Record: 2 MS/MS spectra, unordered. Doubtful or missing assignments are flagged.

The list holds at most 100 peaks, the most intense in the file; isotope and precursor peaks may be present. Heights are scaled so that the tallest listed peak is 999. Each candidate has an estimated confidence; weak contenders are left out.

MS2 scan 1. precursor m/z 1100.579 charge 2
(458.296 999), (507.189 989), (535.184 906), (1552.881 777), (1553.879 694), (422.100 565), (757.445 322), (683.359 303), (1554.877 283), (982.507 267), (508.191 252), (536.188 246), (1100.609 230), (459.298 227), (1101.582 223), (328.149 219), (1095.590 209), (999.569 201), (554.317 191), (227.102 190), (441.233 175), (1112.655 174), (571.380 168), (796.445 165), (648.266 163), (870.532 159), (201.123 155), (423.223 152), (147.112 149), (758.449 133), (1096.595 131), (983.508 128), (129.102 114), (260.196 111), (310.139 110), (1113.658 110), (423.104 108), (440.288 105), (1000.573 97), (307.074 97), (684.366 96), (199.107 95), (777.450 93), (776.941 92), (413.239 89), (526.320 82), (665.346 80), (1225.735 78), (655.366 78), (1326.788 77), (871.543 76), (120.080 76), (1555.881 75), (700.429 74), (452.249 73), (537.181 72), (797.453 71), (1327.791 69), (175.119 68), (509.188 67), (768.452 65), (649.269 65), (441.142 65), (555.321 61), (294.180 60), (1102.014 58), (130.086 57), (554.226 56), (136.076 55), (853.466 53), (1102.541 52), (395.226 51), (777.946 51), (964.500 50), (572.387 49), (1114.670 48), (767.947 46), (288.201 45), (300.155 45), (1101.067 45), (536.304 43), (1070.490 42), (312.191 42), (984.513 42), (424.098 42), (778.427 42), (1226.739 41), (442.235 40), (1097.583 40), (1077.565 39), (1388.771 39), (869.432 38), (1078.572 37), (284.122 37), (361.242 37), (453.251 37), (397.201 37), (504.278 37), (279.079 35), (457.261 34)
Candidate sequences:
1. C[+39.9949]YDIIPETLLELGEIPTLK: fair, 75%
2. other: speculative, 25%
Measured neutral mass: 2199.143 Da
Ions assigned:
129.10 y1-H2O
130.09 y1-NH3
136.08 immonium Y
147.11 y1
199.11 int(PT)
227.10 int(PE)
260.20 y2
279.08 a2
294.18 int(IPT-H2O)
300.16 int(ELG)
307.07 b2
310.14 int(PET-H2O)
312.19 int(IPT)
328.15 int(PET)
361.24 y3
413.24 int(LELG)
422.10 b3
423.10 b3 M+1
440.29 y4-H2O
441.23 int(IPET)
442.24 int(IPET) M+1
457.26 int(ETLL)
458.30 y4
459.30 y4 M+1
507.19 a4
508.19 a4 M+1
535.18 b4
536.19 b4 M+1
554.32 int(PETLL)
555.32 int(PETLL) M+1
571.38 y5
572.39 y5 M+1
648.27 b5
649.27 b5 M+1
683.36 int(PETLLE)
684.37 int(PETLLE) M+1
700.43 y6
757.45 y7
758.45 y7 M+1
767.95 y14-H2O(2+)
768.45 y14-H2O(2+) M+1
776.94 y14(2+)
777.45 y14(2+) M+1
777.95 y14(2+) M+2
870.53 y8
871.54 y8 M+1
999.57 y9
1000.57 y9 M+1
1070.49 b9-H2O
1112.66 y10
1113.66 y10 M+1
1114.67 y10 M+2
1225.74 y11
1226.74 y11 M+1
1326.79 y12
1327.79 y12 M+1
1552.88 y14
1553.88 y14 M+1
1554.88 y14 M+2
1555.88 y14 M+3

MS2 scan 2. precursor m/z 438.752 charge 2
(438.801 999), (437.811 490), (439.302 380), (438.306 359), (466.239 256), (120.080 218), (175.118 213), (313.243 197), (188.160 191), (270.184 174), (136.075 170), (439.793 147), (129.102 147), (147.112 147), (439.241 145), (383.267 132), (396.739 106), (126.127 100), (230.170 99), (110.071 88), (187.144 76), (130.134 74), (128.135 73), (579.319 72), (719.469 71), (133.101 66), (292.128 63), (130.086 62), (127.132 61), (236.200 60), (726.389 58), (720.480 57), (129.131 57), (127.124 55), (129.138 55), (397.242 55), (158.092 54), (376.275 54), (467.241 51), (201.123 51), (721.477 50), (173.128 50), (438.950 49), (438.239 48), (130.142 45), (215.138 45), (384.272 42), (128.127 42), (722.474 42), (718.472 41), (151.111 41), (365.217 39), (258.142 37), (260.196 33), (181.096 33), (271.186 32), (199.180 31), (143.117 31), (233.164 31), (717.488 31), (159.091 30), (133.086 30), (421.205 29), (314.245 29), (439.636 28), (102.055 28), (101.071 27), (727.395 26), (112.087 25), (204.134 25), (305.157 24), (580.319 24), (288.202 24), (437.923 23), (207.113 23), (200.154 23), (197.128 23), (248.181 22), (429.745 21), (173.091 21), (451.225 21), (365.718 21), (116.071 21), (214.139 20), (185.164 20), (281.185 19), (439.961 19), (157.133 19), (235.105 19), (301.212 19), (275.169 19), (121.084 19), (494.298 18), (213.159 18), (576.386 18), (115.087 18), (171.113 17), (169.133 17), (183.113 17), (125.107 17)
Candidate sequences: unassigned
Measured neutral mass: 875.489 Da

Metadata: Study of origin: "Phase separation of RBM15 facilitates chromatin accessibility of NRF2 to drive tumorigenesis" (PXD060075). The sample material stems from Homo sapiens. The study examines how the nascent RNA-binding protein RBM15 drives chromatin accessibility at NRF2 target genes in gastric and liver cancer cells. Proteins were immunoprecipitated from cancer cell lysates, separated by SDS-PAGE and identified by LC-MS/MS to find interaction partners such as WDR5. Experimental condition: extract: immunoprecipitate, in-gel digest. The protease here was trypsin. The spectra come from Q Exactive, and fragmentation was by HCD.